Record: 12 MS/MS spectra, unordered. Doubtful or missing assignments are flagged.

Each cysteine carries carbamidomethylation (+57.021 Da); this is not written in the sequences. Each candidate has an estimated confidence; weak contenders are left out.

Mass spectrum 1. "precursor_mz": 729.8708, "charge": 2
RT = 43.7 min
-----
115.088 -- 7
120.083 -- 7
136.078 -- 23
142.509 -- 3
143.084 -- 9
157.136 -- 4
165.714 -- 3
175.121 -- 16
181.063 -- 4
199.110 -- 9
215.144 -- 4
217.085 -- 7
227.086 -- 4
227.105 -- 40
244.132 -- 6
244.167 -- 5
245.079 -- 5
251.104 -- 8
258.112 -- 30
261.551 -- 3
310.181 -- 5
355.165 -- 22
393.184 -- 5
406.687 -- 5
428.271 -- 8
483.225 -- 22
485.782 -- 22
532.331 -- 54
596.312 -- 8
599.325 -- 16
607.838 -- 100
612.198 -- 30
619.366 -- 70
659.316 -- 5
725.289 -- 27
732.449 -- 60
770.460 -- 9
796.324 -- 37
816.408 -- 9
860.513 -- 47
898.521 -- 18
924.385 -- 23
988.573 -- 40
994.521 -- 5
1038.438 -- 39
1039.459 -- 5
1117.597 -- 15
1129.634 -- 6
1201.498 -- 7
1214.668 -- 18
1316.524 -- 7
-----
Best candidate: DEPEQQLSPIFR, 99%
Modified residues: none
Protein's organism: Homo sapiens
Measured neutral mass: 1457.727 Da
Order not shown by the fragments: D1-E2, P3-E4, P9-F11
Marked peaks: 175.121 = y1+ +R; 532.331 = y4+ +PIF; 619.366 = y5+ +S; 732.449 = y6+ +L; 860.513 = y7+ +Q; 988.573 = y8+ +Q; 1214.668 = y10+ +PE; 607.838 = y10++; 245.079 = b2+ +DE; 485.782 = y8-H2O++; 599.325 = y10-NH3++; 217.085 = a2+; 199.110 = internal EP-CO; 227.105 = internal EP; 258.112 = internal EQ; 355.165 = internal PEQ; 483.225 = internal PEQQ; 596.312 = internal PEQQL; 120.083 = imm F

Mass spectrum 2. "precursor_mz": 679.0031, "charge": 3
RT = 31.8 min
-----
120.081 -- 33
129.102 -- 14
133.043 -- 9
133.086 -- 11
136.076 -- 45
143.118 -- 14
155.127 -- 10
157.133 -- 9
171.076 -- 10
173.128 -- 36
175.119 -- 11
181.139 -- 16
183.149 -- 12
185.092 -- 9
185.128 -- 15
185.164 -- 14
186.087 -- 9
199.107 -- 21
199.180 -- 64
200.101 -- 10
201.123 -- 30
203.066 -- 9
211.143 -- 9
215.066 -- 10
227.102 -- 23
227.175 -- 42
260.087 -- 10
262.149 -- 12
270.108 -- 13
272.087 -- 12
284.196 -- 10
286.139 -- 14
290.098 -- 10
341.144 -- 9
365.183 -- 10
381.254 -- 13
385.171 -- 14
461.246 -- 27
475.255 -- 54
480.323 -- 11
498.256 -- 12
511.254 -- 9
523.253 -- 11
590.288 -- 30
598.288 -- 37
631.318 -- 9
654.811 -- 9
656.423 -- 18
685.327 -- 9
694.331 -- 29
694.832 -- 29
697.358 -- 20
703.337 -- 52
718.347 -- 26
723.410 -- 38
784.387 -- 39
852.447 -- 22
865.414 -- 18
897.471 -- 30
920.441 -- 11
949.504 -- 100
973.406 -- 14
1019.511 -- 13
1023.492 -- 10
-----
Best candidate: LLSDSLPPSTGTFQEAQSR at M+1, 90%
Modified residues: none
Protein's organism: Homo sapiens
Measured neutral mass: 2033.987 Da (M+1 peak)
Order not shown by the fragments: S3-L6, P8-T10, G11-T12, A16-Q17
Marked peaks: 175.119 = y1+ +R; 262.149 = y2+ +S; 461.246 = y4+ +AQ; 590.288 = y5+ +E; 718.347 = y6+ +Q; 865.414 = y7+ +F; 1023.492 = y9+ +GT; 654.811 = y12++ +PST; 703.337 = y13++ +P; 227.175 = b2+ +LL; 694.331 = y13-H2O++; 498.256 = b5-H2O+; 199.180 = a2+; 272.087 = internal SDS-H2O; 286.139 = internal PST; 290.098 = internal SDS; 120.081 = imm F; 694.832 = y13-H2O++ iso1

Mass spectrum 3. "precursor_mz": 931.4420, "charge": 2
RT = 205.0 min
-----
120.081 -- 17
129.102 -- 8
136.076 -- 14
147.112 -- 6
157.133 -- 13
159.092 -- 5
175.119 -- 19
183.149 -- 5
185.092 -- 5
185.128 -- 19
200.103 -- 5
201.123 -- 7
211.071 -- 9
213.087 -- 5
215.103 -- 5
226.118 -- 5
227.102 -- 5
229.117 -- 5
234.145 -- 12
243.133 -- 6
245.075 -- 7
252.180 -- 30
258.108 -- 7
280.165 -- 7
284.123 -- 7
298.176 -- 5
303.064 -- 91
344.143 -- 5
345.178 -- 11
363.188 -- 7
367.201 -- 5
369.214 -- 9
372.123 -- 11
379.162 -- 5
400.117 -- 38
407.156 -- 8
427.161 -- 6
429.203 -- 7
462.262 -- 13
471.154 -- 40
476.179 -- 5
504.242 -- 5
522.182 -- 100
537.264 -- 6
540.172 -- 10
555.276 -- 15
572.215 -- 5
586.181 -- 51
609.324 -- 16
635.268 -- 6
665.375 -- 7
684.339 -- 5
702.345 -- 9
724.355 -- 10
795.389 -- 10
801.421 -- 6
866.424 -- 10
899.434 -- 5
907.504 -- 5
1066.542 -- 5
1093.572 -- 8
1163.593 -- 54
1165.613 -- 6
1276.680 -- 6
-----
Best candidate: (+42.01)-EMPADLPSLAADFVESK, 90%
Modified residues: acetylation on the N-terminus
Protein's organism: Homo sapiens
Measured neutral mass: 1860.869 Da
Order not shown by the fragments: E1-D5, S8-L9, F13-V14
Marked peaks: 147.112 = y1+ +K; 234.145 = y2+ +S; 363.188 = y3+ +E; 609.324 = y5+ +FV; 724.355 = y6+ +D; 795.389 = y7+ +A; 866.424 = y8+ +A; 1066.542 = y10+ +SL; 1163.593 = y11+ +P; 1276.680 = y12+ +L; 129.102 = y1-H2O+; 345.178 = y3-H2O+; 258.108 = internal AAD; 280.165 = internal LPS-H2O; 284.123 = internal PAD; 298.176 = internal LPS; 369.214 = internal PSLA; 555.276 = internal PSLAAD; 120.081 = imm F

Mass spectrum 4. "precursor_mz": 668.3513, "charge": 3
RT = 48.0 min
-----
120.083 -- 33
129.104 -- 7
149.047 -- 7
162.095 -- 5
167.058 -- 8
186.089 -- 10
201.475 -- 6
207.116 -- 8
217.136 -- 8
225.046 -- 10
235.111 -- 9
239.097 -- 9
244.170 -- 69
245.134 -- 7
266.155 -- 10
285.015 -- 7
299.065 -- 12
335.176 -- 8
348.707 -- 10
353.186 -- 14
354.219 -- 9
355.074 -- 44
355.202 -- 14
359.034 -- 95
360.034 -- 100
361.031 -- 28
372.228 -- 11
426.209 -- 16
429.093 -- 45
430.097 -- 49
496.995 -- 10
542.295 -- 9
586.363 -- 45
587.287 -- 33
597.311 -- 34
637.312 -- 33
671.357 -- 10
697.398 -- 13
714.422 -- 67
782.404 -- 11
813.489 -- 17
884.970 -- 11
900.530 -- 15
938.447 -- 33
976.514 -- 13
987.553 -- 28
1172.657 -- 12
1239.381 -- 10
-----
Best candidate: FSPPASPFGQSSVQTIQPK, 99%
Modified residues: none
Protein's organism: Homo sapiens
Measured neutral mass: 2002.032 Da
Order not shown by the fragments: F1-S2, P3-S6, P7-F8, G9-Q10, T15-I16, P18-K19
Marked peaks: 244.170 = y2+ +PK; 372.228 = y3+ +Q; 586.363 = y5+ +TI; 714.422 = y6+ +Q; 813.489 = y7+ +V; 900.530 = y8+ +S; 987.553 = y9+ +S; 1172.657 = y11+ +GQ; 884.970 = y17++; 235.111 = b2+ +FS; 587.287 = b6+; 129.104 = y1-H2O+; 354.219 = y3-H2O+; 355.202 = y3-NH3+; 697.398 = y6-NH3+; 348.707 = y6-H2O++; 207.116 = a2+; 353.186 = internal SPPA; 597.311 = internal PPASPF; 120.083 = imm F

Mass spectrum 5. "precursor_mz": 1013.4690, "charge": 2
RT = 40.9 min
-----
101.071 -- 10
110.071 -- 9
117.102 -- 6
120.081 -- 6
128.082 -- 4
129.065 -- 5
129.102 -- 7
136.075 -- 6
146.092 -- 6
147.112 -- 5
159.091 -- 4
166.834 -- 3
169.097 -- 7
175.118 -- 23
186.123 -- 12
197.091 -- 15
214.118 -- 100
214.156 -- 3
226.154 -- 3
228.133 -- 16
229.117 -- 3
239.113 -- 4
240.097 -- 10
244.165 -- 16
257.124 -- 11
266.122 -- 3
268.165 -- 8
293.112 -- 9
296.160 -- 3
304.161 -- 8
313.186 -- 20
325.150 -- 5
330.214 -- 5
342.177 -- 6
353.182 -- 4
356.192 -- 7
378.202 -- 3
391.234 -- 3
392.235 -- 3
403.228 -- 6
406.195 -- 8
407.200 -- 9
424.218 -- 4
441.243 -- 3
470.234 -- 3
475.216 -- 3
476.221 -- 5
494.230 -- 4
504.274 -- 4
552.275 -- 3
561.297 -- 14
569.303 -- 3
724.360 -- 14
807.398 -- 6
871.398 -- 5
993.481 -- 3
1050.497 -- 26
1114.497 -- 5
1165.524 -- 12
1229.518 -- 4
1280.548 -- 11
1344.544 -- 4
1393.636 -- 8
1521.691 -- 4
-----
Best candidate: VNVQQIDDGWM(+15.99)YGTVER, 99%
Modified residues: oxidation on M11
Protein's organism: Homo sapiens
Measured neutral mass: 2024.923 Da
Order not shown by the fragments: V1-N2, G9-W10
Marked peaks: 175.118 = y1+ +R; 304.161 = y2+ +E; 403.228 = y3+ +V; 504.274 = y4+ +T; 561.297 = y5+ +G; 724.360 = y6+ +Y; 871.398 = y7+ +M(+15.99); 1114.497 = y9+ +GW; 1229.518 = y10+ +D; 1344.544 = y11+ +D; 214.118 = b2+ +VN; 313.186 = b3+ +V; 441.243 = b4+ +Q; 569.303 = b5+ +Q; 807.398 = y7-CH4SO+; 993.481 = y8-CH4SO+; 1050.497 = y9-CH4SO+; 1165.524 = y10-CH4SO+; 1280.548 = y11-CH4SO+; 1393.636 = y12-CH4SO+; 1521.691 = y13-CH4SO+; 197.091 = b2-NH3+; 296.160 = b3-NH3+; 424.218 = b4-NH3+; 552.275 = b5-NH3+; 186.123 = a2+; 228.133 = internal VQ; 229.117 = internal ID; 257.124 = internal QQ; 342.177 = internal NVQ; 356.192 = internal VQQ; 470.234 = internal NVQQ; 101.071 = imm Q; 136.075 = imm Y; 159.091 = imm W

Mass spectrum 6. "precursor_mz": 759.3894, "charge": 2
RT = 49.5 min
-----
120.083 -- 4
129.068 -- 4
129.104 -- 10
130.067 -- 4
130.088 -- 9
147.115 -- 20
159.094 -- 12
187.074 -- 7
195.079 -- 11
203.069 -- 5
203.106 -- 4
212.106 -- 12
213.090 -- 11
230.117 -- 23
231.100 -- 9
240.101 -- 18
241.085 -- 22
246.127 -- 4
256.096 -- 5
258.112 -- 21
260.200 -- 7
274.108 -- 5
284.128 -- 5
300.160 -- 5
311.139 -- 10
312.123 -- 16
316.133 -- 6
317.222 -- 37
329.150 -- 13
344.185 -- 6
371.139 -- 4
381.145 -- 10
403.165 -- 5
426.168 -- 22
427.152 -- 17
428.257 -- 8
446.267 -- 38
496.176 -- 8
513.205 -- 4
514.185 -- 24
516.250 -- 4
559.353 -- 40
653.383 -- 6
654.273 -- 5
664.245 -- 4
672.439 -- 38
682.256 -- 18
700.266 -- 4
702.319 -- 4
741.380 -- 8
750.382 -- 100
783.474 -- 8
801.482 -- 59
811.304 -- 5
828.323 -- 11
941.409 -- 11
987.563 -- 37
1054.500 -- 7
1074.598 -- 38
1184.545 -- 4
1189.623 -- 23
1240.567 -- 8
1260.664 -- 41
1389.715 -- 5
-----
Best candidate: KEADSWEIIEGLK, 99%
Modified residues: none
Protein's organism: Homo sapiens
Measured neutral mass: 1516.764 Da
Order not shown by the fragments: none
Marked peaks: 147.115 = y1+ +K; 260.200 = y2+ +L; 317.222 = y3+ +G; 446.267 = y4+ +E; 559.353 = y5+ +I; 672.439 = y6+ +I; 801.482 = y7+ +E; 987.563 = y8+ +W; 1074.598 = y9+ +S; 1189.623 = y10+ +D; 1260.664 = y11+ +A; 1389.715 = y12+ +E; 129.104 = y1-H2O+; 130.088 = y1-NH3+; 428.257 = y4-H2O+; 783.474 = y7-H2O+; 187.074 = internal AD; 203.069 = internal DS; 256.096 = internal ADS-H2O; 274.108 = internal ADS; 300.160 = internal IEG; 316.133 = internal WE; 403.165 = internal SWE; 516.250 = internal SWEI; 159.094 = imm W

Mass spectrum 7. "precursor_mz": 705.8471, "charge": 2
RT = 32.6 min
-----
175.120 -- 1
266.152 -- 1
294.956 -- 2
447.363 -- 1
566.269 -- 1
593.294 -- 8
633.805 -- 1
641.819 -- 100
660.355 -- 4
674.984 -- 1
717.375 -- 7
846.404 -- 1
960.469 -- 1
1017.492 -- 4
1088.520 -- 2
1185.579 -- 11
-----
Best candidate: GAPPAGNEGPPAGYR, 99%
Modified residues: none
Protein's organism: Homo sapiens
Measured neutral mass: 1409.680 Da
Order not shown by the fragments: G1-A2, N7-E8, P10-Y14
Marked peaks: 175.120 = y1+ +R; 660.355 = y6+; 717.375 = y7+ +G; 960.469 = y9+ +NE; 1017.492 = y10+ +G; 1088.520 = y11+ +A; 1185.579 = y12+ +P; 593.294 = y12++; 641.819 = y13++ +P; 266.152 = internal APP

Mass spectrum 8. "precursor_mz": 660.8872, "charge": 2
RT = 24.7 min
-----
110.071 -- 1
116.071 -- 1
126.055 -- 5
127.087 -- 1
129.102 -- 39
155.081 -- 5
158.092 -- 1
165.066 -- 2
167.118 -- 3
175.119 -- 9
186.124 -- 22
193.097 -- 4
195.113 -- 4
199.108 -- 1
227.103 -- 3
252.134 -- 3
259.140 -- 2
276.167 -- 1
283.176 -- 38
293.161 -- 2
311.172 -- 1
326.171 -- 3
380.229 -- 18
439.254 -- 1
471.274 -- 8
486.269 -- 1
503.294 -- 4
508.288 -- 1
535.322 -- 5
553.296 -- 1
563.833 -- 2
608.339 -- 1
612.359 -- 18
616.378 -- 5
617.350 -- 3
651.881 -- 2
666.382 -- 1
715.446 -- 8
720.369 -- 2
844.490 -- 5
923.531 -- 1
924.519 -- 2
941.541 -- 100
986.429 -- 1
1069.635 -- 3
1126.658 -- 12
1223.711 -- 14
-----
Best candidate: PPGKPEVINITR, 99%
Modified residues: none
Protein's organism: Homo sapiens
Measured neutral mass: 1319.760 Da
Order not shown by the fragments: N9-I10
Marked peaks: 175.119 = y1+ +R; 276.167 = y2+ +T; 503.294 = y4+ +NI; 616.378 = y5+ +I; 715.446 = y6+ +V; 844.490 = y7+ +E; 941.541 = y8+ +P; 471.274 = y8++; 1069.635 = y9+ +K; 535.322 = y9++; 1126.658 = y10+ +G; 563.833 = y10++; 1223.711 = y11+ +P; 612.359 = y11++; 195.113 = b2+ +PP; 252.134 = b3+ +G; 380.229 = b4+ +K; 158.092 = y1-NH3+; 259.140 = y2-NH3+; 486.269 = y4-NH3+; 923.531 = y8-H2O+; 924.519 = y8-NH3+; 167.118 = a2+; 651.881 = prec-H2O++; 127.087 = internal PG-CO; 155.081 = internal PG; 186.124 = internal GK; 199.108 = internal PE-CO; 227.103 = internal PE; 283.176 = internal PGK; 326.171 = internal PEV; 439.254 = internal PEVI; 553.296 = internal PEVIN; 608.339 = internal PGKPEV; 666.382 = internal PEVINI

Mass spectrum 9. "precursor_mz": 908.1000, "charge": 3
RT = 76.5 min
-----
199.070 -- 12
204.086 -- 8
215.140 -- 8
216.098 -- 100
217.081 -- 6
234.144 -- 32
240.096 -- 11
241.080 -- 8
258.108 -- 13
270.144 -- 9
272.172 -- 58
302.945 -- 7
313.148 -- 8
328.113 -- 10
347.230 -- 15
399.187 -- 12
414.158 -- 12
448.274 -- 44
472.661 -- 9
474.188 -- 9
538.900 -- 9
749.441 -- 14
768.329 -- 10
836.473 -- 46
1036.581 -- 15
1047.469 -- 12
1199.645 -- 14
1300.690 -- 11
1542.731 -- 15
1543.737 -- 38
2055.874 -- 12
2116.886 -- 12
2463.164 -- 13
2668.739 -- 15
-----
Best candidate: SQESVTEQDSKDSTYSLSSTLTLSK at M+1, 45%; alternatively SQESVTEQ(+0.98)DSKDSTYSLSSTLTLSK, 45%
Measured neutral mass: 2721.278 Da (M+1 peak)
Marked peaks, taking the likeliest candidate: 234.144 = y2+ +SK; 347.230 = y3+ +L; 448.274 = y4+ +T; 749.441 = y7+ +STL; 836.473 = y8+ +S; 1036.581 = y10+ +SL; 1199.645 = y11+ +Y; 1300.690 = y12+ +T; 216.098 = b2+ +SQ; 199.070 = b2-NH3+; 328.113 = b3-NH3+; 414.158 = b4-H2O+; 215.140 = internal TL; 217.081 = internal ES; 240.096 = internal QE-H2O; 258.108 = internal QE

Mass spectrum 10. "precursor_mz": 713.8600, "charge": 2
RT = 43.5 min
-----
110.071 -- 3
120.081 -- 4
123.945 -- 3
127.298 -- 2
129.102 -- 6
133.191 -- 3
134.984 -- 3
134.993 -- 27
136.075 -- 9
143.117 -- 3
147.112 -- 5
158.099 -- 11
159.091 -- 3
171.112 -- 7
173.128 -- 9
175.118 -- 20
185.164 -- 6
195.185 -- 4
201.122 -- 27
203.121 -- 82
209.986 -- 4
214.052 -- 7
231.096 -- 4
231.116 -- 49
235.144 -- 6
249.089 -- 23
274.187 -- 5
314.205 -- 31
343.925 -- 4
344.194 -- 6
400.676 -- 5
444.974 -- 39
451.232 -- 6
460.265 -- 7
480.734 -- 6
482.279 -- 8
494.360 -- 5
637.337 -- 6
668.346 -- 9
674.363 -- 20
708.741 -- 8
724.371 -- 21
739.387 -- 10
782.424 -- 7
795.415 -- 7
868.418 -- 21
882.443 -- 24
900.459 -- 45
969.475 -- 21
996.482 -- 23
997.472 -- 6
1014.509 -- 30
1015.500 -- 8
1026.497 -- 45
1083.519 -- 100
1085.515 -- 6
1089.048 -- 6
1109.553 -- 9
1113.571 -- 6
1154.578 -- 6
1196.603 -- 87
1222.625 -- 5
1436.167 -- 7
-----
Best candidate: MVLGGSSAYTWVR, 99%
Modified residues: none
Protein's organism: Homo sapiens
Measured neutral mass: 1425.705 Da
Order not shown by the fragments: M1-V2, Y9-T10
Marked peaks: 175.118 = y1+ +R; 274.187 = y2+ +V; 460.265 = y3+ +W; 724.371 = y5+ +YT; 795.415 = y6+ +A; 882.443 = y7+ +S; 969.475 = y8+ +S; 1026.497 = y9+ +G; 1083.519 = y10+ +G; 1196.603 = y11+ +L; 231.116 = b2+ +MV; 203.121 = a2+; 143.117 = internal LG-CO; 171.112 = internal LG; 136.075 = imm Y; 159.091 = imm W

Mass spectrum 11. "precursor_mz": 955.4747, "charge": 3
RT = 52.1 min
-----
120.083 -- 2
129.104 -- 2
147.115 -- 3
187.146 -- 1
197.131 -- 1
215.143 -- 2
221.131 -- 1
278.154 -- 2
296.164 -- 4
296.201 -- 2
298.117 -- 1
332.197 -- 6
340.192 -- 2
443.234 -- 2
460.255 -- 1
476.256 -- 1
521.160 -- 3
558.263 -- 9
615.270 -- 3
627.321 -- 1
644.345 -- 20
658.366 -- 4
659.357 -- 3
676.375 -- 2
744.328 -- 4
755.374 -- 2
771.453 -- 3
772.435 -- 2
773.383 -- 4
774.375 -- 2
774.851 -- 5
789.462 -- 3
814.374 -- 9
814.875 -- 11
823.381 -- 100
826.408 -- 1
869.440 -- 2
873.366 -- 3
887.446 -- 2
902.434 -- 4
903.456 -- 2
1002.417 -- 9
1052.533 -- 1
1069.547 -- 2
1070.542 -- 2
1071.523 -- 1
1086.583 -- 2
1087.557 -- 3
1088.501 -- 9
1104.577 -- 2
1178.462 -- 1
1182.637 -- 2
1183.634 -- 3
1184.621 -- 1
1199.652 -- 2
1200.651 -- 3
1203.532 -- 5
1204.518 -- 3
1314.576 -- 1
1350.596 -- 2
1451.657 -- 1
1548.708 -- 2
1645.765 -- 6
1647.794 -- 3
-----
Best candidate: (+43.01)-QMAEGIDIGEMPSYDLVLSKPSKGQK, 45%
Measured neutral mass: 2863.402 Da
Marked peaks: 147.115 = y1+ +K; 332.197 = y3+ +GQ; 1087.557 = y20-H2O++

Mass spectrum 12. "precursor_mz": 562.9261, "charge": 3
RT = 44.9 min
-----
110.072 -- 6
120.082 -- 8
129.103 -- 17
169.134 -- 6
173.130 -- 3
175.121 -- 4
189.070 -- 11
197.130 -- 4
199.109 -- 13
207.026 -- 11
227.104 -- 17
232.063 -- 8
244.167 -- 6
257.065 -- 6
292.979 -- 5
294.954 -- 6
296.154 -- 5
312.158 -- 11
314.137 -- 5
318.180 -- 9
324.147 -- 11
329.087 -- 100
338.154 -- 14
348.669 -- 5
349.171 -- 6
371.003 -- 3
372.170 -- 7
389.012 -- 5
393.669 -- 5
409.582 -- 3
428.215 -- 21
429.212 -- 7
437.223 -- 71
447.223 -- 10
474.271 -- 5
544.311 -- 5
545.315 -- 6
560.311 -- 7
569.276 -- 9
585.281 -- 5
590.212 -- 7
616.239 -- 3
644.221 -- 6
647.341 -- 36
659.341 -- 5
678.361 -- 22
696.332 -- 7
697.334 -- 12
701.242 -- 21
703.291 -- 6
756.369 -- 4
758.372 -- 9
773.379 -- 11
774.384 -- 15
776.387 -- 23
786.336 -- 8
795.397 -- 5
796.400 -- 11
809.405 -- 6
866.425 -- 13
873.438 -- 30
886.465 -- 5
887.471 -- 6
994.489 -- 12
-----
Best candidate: (+43.01)-Q(+0.98)PVDCGIPESIENGK, 85%; alternatively (+43.01)-QPVDCGIPESIENGK at M+1, 5%
The 1 Da shift has two readings: isotope or deamidation.
Modified residues: carbamylation on the N-terminus and deamidation on Q1
Protein's organism: Homo sapiens
Measured neutral mass: 1685.756 Da
Order not shown by the fragments: Q1-I7, N13-K15
Marked peaks, taking the likeliest candidate: 318.180 = y3+ +NGK; 447.223 = y4+ +E; 560.311 = y5+ +I; 647.341 = y6+ +S; 776.387 = y7+ +E; 873.438 = y8+ +P; 437.223 = y8++; 129.103 = y1-H2O+; 429.212 = y4-H2O+; 758.372 = y7-H2O+; 428.215 = y8-H2O++; 312.158 = internal PVD; 314.137 = internal PES

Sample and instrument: Species sampled: Homo sapiens. MS2 fragmentation method: HCD.